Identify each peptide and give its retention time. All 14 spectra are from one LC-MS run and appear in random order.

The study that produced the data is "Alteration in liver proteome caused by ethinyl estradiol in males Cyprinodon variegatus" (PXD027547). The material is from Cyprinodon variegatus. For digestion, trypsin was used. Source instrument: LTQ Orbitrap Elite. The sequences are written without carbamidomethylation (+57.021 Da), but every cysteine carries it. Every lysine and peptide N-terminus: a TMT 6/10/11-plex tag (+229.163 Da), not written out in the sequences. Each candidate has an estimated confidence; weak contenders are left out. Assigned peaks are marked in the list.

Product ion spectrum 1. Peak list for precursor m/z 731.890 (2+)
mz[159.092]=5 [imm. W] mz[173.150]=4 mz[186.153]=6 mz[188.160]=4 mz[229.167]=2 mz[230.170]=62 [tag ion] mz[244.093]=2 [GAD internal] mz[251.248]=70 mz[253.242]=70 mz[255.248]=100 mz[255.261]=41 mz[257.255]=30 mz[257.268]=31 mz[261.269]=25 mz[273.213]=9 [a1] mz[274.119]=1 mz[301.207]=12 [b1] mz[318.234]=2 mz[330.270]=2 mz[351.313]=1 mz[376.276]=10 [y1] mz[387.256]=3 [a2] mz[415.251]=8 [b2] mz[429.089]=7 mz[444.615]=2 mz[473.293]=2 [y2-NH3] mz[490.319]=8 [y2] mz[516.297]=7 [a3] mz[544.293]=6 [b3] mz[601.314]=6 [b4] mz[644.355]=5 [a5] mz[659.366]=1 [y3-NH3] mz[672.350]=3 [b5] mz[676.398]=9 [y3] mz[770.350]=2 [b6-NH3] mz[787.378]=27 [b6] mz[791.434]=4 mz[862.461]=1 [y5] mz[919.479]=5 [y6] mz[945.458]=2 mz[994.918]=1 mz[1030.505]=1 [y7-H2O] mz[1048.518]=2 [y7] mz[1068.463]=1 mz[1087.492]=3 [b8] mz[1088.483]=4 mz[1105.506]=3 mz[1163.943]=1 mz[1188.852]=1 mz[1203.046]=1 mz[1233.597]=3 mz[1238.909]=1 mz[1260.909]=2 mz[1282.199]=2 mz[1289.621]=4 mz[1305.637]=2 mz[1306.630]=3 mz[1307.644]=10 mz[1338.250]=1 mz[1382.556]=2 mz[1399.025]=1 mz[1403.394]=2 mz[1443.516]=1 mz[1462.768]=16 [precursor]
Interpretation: ANEGADWNK, probability 99%
RT (min): 75.3

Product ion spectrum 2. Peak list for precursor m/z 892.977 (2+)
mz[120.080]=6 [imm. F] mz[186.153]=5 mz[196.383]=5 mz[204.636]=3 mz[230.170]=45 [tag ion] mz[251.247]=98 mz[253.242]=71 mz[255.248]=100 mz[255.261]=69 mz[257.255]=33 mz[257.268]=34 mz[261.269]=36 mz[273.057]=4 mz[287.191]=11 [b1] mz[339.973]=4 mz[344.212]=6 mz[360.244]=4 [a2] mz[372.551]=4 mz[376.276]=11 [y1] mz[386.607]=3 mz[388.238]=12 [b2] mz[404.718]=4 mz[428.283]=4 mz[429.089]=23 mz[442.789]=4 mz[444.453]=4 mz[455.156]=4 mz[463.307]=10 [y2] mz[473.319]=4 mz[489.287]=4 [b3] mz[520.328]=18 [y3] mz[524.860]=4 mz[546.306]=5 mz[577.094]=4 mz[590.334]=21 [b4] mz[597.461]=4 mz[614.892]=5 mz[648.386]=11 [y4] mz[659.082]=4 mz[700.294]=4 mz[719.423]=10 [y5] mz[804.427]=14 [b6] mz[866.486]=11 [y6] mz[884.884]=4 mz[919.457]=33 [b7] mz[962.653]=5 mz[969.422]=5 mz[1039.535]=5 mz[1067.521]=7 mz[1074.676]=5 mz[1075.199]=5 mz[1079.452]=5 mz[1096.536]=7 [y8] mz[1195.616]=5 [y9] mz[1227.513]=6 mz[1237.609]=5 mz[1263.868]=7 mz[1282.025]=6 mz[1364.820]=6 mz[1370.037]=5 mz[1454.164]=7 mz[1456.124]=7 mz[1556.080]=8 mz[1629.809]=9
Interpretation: GTTTVDDFAQGSK, probability 99%
RT (min): 91.6

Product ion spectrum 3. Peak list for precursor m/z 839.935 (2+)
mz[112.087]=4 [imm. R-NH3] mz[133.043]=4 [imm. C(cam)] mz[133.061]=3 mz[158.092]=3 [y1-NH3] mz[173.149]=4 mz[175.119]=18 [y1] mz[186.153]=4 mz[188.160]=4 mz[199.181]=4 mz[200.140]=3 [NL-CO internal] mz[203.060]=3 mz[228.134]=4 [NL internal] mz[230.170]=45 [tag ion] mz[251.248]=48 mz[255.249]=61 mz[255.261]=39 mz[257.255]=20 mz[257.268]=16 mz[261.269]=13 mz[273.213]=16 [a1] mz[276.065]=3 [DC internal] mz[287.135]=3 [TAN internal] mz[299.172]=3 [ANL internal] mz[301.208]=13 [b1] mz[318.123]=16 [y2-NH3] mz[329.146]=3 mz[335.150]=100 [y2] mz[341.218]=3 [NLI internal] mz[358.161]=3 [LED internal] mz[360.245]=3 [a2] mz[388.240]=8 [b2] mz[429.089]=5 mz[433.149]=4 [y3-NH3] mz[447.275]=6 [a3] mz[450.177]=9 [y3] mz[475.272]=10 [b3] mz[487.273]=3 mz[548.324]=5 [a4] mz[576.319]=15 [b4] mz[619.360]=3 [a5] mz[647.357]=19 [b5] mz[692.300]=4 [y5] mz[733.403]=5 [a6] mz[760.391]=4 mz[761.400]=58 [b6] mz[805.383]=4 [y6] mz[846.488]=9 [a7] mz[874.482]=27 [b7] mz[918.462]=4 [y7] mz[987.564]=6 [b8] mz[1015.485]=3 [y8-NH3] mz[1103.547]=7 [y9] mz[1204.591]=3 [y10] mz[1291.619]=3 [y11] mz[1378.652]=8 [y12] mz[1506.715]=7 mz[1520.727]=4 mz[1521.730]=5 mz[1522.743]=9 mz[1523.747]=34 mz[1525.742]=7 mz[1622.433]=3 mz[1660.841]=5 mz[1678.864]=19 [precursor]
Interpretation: ASSTANLILEDCR, probability 99%
RT (min): 102.6

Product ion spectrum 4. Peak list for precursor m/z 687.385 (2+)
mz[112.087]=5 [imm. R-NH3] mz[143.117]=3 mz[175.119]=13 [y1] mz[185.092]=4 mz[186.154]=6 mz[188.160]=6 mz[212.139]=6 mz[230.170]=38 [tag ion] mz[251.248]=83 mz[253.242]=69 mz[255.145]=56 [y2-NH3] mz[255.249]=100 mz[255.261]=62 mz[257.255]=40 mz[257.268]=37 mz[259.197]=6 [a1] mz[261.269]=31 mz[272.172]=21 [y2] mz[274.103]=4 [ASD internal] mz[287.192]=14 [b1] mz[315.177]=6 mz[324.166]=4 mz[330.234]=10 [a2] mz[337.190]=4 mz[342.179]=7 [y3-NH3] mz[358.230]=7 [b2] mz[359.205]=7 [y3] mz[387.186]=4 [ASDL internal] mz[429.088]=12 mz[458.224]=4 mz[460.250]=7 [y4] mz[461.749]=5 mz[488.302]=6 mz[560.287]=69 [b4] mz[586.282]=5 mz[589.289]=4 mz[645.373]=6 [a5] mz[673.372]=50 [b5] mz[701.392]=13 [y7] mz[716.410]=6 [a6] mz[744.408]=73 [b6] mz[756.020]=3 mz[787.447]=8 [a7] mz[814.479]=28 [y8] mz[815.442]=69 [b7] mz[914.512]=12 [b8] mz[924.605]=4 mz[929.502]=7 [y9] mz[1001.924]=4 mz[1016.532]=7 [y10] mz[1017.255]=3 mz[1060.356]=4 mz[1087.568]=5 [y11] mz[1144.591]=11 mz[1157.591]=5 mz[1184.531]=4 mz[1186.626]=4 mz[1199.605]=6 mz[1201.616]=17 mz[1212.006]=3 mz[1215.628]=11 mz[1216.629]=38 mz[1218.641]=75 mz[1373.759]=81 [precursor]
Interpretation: GASDLAAVTSPR, probability 99%
RT (min): 83.5

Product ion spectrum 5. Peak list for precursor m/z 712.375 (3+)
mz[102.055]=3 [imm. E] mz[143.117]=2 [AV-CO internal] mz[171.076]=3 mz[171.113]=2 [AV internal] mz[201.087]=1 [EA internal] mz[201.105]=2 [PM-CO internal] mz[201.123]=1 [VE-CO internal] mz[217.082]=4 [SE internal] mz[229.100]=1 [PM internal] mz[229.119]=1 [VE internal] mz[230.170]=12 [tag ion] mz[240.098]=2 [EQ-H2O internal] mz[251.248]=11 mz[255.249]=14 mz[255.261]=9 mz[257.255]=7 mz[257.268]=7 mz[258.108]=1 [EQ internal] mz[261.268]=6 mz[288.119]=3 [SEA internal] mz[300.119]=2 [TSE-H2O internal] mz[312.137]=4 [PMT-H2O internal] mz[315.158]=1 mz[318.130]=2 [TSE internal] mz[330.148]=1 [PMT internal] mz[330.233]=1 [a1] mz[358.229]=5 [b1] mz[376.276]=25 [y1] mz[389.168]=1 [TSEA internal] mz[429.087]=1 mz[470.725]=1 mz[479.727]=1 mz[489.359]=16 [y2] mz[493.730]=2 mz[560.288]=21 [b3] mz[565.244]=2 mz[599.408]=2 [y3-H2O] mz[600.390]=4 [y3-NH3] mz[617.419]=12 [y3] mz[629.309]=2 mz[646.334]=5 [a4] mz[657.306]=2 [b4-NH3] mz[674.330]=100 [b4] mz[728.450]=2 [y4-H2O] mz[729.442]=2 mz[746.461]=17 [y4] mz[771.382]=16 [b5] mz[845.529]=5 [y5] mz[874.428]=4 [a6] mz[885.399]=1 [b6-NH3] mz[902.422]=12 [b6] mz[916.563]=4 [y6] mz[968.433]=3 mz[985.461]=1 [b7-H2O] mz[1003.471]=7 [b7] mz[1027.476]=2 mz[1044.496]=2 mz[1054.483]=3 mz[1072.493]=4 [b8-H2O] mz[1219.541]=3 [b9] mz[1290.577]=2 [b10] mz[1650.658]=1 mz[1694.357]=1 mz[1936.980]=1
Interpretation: QSDNPMTSEAVEQLK, probability 99%
RT (min): 111.5

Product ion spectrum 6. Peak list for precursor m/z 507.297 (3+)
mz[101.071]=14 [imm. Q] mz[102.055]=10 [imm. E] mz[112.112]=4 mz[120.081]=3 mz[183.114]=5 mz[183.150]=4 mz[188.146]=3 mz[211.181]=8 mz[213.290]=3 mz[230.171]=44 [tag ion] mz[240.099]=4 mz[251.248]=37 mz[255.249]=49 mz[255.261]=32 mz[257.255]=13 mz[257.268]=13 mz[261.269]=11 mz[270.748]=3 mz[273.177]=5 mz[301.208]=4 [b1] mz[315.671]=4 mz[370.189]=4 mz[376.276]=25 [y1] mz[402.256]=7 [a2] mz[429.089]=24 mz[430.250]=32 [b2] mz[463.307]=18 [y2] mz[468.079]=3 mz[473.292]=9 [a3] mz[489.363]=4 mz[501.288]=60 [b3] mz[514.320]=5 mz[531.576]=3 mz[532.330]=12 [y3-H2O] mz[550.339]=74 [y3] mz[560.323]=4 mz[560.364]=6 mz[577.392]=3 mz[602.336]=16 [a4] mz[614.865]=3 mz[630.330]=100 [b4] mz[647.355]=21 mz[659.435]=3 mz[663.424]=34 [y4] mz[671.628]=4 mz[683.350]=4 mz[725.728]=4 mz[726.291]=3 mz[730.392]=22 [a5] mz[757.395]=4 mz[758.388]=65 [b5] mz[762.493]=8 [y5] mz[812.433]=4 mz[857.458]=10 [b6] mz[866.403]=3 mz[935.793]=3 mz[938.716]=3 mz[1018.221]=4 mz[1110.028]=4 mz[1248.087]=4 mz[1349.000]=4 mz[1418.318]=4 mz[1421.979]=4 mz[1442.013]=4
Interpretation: AEAEQVLSSK, probability 99%
RT (min): 92.6

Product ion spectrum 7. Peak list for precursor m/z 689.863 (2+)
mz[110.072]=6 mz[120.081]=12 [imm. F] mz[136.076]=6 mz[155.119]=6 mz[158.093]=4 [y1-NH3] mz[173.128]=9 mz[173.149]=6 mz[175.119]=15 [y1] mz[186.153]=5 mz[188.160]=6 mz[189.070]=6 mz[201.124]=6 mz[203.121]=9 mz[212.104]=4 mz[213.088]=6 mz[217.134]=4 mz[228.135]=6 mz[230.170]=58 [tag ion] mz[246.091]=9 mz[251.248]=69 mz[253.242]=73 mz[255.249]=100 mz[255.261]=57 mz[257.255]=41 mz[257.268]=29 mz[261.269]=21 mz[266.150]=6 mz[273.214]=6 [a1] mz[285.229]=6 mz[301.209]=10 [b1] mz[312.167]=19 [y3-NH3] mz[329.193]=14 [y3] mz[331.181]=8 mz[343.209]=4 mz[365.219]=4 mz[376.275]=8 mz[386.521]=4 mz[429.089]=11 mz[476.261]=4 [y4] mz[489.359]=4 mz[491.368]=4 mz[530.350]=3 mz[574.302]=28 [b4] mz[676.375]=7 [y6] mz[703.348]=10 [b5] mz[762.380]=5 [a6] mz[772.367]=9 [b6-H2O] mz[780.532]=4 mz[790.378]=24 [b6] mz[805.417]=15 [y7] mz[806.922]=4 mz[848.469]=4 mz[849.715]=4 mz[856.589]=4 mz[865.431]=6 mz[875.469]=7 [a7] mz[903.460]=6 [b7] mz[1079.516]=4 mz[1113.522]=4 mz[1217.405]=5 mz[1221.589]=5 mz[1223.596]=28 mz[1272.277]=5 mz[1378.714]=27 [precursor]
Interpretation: ASADESLFPGR, probability 99%
RT (min): 96.4

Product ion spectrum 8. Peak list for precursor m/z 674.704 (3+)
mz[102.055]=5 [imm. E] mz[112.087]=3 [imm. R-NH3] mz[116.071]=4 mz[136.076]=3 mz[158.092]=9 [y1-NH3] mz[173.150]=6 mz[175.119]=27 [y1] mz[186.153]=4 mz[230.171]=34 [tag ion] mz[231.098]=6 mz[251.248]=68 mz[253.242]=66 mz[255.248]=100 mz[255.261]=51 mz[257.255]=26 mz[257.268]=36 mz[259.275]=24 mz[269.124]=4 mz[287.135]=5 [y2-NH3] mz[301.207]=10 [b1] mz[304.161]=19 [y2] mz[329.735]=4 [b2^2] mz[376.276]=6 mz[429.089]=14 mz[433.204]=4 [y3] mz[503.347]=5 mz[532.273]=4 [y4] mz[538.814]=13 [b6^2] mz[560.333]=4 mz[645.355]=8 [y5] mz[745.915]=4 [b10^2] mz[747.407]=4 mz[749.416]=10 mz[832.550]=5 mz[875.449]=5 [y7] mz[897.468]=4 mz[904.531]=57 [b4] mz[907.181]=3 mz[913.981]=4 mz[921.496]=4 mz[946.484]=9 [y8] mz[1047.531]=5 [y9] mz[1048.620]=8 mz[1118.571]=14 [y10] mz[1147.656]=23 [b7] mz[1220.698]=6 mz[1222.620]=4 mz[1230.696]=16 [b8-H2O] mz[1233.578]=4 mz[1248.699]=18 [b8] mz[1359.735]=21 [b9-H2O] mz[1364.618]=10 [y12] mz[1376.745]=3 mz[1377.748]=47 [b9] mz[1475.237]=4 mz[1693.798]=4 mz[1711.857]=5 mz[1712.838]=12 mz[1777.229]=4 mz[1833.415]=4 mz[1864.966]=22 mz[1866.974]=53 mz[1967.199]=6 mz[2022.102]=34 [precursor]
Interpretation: AKMDATATELVEER, probability 99%
RT (min): 100.5

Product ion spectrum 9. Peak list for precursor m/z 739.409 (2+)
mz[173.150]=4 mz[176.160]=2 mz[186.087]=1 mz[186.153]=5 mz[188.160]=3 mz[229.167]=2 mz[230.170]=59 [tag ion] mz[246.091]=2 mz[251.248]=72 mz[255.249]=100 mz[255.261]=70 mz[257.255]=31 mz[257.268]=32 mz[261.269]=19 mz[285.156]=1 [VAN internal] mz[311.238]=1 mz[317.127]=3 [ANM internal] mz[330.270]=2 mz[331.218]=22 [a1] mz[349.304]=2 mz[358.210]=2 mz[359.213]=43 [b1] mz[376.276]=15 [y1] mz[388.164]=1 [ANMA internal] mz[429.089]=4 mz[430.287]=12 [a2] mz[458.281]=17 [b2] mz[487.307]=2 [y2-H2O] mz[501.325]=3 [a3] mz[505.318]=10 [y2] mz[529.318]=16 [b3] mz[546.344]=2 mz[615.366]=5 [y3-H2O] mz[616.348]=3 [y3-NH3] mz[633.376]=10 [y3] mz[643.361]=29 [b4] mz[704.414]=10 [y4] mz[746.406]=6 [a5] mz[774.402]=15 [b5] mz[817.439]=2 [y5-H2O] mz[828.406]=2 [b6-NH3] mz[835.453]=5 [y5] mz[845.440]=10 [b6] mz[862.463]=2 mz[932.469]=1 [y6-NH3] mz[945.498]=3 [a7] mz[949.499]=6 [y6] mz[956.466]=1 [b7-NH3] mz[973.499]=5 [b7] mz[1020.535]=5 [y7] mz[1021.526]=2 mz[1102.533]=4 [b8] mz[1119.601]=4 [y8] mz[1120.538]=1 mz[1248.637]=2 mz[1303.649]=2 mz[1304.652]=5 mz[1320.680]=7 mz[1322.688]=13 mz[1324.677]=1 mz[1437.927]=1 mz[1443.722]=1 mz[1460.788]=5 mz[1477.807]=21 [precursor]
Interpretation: EVANMAQEK, probability 99%
RT (min): 76.5

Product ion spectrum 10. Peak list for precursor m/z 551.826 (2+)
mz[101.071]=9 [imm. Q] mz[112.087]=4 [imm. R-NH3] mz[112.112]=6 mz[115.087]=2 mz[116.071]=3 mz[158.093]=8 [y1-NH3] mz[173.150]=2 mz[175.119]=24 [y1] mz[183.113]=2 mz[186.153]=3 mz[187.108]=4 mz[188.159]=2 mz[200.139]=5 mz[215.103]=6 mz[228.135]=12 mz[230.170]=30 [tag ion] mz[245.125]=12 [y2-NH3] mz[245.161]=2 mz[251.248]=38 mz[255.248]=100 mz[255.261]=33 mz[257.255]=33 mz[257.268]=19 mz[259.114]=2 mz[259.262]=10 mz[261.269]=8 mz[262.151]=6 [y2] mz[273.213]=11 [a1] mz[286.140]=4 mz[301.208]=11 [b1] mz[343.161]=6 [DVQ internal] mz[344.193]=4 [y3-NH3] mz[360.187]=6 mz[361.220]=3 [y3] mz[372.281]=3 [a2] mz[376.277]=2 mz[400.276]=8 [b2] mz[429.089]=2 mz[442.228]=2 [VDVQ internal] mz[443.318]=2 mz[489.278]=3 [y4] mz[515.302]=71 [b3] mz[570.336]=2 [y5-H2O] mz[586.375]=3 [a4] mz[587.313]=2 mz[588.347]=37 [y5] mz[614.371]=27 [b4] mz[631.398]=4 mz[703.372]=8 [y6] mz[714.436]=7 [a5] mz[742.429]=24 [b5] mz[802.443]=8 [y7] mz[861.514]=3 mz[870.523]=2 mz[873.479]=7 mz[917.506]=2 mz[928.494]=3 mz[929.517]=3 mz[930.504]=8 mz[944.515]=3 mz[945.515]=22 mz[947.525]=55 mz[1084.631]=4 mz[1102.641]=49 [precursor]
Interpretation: AVDVQVSR, probability 99%
RT (min): 66.7

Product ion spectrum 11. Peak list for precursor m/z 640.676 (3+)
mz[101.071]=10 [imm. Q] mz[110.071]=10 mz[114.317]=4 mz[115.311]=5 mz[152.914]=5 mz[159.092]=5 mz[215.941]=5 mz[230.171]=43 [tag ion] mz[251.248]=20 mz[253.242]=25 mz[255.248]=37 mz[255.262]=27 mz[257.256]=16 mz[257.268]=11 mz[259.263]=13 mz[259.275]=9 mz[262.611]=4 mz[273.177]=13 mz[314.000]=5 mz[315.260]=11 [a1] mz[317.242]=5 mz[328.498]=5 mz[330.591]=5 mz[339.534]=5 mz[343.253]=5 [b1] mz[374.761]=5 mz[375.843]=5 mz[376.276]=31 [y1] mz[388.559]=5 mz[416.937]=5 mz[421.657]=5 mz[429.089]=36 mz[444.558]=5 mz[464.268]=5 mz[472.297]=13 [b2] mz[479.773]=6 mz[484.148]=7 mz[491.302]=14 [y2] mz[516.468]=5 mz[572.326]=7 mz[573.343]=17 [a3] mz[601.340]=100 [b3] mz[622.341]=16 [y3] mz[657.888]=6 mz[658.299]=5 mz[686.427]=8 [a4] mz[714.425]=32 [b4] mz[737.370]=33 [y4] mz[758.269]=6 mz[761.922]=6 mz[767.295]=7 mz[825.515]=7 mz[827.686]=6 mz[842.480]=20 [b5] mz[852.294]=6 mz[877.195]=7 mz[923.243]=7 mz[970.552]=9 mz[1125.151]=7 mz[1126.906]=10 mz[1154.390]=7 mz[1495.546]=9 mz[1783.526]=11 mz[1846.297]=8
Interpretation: IEEIQQNVDMDK, probability 99%
RT (min): 116.4

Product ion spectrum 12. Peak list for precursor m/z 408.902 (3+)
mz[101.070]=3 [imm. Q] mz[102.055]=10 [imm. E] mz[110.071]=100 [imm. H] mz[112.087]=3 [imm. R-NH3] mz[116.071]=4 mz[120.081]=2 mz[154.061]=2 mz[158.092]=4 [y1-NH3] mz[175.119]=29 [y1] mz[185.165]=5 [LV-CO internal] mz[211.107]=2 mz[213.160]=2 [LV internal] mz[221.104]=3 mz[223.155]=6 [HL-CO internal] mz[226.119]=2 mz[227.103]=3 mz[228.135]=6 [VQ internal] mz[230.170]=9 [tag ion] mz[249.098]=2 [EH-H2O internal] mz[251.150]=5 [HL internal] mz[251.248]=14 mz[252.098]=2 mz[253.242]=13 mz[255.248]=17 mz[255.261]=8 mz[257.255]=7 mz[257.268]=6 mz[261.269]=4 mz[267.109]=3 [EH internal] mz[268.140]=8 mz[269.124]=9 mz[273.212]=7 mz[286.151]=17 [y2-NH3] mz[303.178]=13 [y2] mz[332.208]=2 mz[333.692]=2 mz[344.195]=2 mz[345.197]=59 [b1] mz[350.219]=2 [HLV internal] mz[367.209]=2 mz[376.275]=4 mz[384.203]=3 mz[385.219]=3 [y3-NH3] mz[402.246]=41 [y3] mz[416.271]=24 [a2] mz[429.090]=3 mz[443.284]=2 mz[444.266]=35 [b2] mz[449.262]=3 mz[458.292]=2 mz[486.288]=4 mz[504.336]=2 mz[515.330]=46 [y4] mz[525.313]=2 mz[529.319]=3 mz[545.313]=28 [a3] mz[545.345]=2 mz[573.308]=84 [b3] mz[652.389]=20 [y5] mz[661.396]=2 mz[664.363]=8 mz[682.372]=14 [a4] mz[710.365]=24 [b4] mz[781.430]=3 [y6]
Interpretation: DVEHLVQR, probability 99%
RT (min): 67.2

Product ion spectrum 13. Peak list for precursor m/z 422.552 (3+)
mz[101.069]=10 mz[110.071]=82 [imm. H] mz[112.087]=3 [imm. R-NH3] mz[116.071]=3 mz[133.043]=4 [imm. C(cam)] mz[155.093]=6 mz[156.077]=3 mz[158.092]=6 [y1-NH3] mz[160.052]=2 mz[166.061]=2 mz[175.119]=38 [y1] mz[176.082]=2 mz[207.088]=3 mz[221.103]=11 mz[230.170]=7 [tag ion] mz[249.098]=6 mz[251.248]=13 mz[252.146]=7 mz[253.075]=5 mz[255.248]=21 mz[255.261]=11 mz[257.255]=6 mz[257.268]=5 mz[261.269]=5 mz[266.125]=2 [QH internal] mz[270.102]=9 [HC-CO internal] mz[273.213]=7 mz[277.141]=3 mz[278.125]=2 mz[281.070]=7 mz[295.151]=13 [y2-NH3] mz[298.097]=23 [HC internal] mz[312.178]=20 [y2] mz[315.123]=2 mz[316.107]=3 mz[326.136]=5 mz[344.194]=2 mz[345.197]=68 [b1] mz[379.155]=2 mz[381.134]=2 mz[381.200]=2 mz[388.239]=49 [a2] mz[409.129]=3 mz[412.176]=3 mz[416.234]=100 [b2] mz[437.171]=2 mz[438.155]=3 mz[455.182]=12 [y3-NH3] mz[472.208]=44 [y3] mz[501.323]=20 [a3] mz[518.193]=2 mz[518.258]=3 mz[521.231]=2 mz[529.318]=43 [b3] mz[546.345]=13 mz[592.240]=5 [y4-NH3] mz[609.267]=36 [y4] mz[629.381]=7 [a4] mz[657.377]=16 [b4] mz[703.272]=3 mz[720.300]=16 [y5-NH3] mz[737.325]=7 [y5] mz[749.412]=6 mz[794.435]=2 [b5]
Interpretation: DALQHCHR, probability 99%
RT (min): 29.1

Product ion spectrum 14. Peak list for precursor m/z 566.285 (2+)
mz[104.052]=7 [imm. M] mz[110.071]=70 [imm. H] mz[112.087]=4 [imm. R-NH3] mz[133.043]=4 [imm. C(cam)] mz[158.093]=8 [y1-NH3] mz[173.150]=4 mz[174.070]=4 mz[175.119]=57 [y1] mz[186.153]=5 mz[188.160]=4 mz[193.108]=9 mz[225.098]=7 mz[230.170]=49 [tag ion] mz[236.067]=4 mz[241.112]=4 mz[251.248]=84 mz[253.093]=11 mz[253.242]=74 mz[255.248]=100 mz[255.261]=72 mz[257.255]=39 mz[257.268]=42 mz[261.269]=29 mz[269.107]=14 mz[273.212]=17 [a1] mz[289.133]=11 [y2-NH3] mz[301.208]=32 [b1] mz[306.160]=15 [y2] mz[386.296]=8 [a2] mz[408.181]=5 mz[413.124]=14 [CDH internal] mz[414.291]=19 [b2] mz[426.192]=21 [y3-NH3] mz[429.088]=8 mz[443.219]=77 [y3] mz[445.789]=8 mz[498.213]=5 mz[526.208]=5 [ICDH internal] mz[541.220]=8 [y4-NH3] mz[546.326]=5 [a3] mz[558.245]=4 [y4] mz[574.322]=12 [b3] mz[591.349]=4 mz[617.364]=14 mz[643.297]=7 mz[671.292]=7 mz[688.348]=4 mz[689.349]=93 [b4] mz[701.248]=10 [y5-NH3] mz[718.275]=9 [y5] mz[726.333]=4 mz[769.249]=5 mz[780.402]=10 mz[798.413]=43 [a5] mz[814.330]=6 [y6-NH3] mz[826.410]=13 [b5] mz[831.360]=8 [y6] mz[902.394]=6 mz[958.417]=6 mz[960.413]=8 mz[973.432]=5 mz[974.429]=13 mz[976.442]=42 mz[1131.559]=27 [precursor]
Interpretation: AICDHMR, probability 99%
RT (min): 44.3